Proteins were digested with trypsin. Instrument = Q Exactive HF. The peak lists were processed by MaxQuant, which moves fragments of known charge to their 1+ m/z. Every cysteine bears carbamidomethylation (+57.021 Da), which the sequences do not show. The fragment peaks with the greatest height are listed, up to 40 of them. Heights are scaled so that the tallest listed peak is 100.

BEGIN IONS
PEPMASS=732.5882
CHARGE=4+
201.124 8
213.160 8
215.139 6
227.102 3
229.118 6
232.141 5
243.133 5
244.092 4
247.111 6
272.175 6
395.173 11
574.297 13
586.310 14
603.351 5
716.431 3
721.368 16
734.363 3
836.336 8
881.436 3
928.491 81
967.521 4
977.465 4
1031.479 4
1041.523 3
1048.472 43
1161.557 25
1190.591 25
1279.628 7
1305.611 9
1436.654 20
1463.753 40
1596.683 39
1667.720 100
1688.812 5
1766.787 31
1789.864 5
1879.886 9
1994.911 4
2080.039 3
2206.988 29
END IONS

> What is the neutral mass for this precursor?
2926.324 Da, where the mass equals 4 times (m/z − 1.00728).

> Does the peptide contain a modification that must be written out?
The answer is no.

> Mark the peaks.
586.310 y4 | 928.491 y6 | 1190.591 y8 | 1305.611 y9 | 1436.654 y10 | 1596.683 y11 | 1667.720 y12 | 1766.787 y13 | 1879.886 y14 | 1994.911 y15 | 2206.988 y17 | 213.160 b2 | 721.368 b6 | 1048.472 b9 | 1161.557 b10 | 201.124 internal DL-CO | 229.118 internal DL | 244.092 internal QD

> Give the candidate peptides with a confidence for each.
LVQDHQPDDLVACMDFDWRPQWR (very high)

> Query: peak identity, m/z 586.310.
Ion y4 is the peak at m/z 586.310: the last 4 residues (PQWR), charge 1+.

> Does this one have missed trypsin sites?
None present.